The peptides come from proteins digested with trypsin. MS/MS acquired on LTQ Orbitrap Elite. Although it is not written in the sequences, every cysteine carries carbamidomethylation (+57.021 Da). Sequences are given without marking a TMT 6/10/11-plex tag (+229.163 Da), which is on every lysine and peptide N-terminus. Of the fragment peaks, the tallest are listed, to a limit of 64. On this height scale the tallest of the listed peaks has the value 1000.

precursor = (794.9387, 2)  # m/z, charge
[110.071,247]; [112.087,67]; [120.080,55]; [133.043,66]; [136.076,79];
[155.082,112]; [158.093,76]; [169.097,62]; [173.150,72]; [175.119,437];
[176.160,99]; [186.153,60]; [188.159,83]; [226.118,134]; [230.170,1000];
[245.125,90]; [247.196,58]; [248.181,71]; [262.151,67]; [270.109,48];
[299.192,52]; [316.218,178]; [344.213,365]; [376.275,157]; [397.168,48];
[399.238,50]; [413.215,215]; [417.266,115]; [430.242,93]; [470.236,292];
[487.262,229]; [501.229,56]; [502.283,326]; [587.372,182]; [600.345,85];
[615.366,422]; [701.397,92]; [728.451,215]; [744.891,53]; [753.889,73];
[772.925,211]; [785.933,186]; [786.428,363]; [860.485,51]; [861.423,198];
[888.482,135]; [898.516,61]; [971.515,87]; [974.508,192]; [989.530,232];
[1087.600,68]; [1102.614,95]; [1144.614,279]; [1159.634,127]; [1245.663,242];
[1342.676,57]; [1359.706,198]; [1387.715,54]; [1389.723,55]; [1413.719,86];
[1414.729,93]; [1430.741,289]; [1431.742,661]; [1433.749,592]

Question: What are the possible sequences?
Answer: NTGIICTIGPASR
P(correct): 99%

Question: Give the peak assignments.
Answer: 112.09 is immonium R-NH3 | 133.04 is immonium C(cam) | 155.08 is int GP | 158.09 is y1-NH3 | 169.10 is int PA | 175.12 is y1 | 226.12 is int GPA | 230.17 is intact tag | 245.13 is y2-NH3 | 262.15 is y2 | 316.22 is a1 | 344.21 is b1 | 413.22 is y4-NH3 | 417.27 is a2 | 430.24 is y4 | 470.24 is y5-NH3 | 487.26 is y5 | 502.28 is b3 | 587.37 is a4 | 600.35 is y6 | 615.37 is b4 | 701.40 is y7 | 728.45 is b5 | 785.93 is prec-H2O^2 | 786.43 is prec-NH3^2 | 860.49 is a6 | 861.42 is y8 | 888.48 is b6 | 971.52 is b7-H2O | 974.51 is y9 | 989.53 is b7 | 1087.60 is y10 | 1102.61 is b8 | 1144.61 is y11 | 1159.63 is b9 | 1245.66 is y12

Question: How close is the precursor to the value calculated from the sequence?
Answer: We calculate m/z 794.9376, so the error is +1.4 ppm.

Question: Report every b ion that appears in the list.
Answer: b1, b3, b4, b5, b6, b7, b8 and b9.

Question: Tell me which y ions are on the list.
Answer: y1, y2, y4, y5, y6, y7, y8, y9, y10, y11 and y12.

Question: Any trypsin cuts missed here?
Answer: No site was missed.